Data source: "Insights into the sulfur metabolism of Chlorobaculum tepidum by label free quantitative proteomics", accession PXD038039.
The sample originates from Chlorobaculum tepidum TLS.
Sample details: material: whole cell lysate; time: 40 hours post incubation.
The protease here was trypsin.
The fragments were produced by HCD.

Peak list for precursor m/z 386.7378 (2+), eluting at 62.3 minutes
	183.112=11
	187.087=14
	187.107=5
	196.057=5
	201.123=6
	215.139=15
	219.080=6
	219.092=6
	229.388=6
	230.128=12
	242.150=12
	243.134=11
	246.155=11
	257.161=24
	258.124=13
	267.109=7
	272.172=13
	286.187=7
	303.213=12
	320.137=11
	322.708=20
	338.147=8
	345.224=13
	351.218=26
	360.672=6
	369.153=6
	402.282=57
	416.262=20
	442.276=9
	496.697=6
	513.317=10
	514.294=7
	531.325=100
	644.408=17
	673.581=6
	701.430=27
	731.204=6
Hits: {"AGLEVKR": "99%"}
Mods: none
Molecular formula: C33H61N11O10
Explained intensity: 62%
Backbone bonds with an ion: 5 of 6
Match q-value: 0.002
Species: Chlorobaculum tepidum
Labelled peaks:
- LE-CO internal, 215.14
- b3, 242.15
- LE internal, 243.13
- y4-H2O²⁺, 257.16
- y2-NH3, 286.19
- y2, 303.21
- y5²⁺, 322.71
- y6²⁺, 351.22
- y3, 402.28
- y4-H2O, 513.32
- y4-NH3, 514.29
- y4, 531.33
- y5, 644.41
- y6, 701.43